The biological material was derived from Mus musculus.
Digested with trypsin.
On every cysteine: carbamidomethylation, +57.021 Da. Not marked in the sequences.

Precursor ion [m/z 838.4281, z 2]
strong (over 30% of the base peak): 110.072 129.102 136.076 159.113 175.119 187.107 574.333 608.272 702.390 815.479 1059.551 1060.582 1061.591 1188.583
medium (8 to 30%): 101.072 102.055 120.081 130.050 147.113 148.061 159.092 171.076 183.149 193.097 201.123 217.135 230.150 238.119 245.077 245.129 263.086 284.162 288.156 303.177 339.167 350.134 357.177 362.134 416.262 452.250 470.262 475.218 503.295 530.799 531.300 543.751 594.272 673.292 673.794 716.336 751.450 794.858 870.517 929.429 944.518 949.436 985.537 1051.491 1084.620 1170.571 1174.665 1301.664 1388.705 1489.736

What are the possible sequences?
SVTSLEDELQASIQR
Estimated probability: 99%

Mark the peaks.
mz,ion
175.119,y1
303.177,y2
416.262,y3
503.295,y4
574.333,y5
702.390,y6
815.479,y7
944.518,y8
1059.551,y9
1188.583,y10
1301.664,y11
1388.705,y12
1489.736,y13
187.107,b2
288.156,b3
1170.571,y10-H2O
357.177,b4-H2O
470.262,b5-H2O
159.113,a2
101.072,Q immonium
102.055,E immonium

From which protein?
Sideroflexin-1 (Sfxn1, Q99JR1), residues 294 to 308.

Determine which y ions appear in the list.
y1, y2, y3, y4, y5, y6, y7, y8, y9, y10, y11, y12 and y13.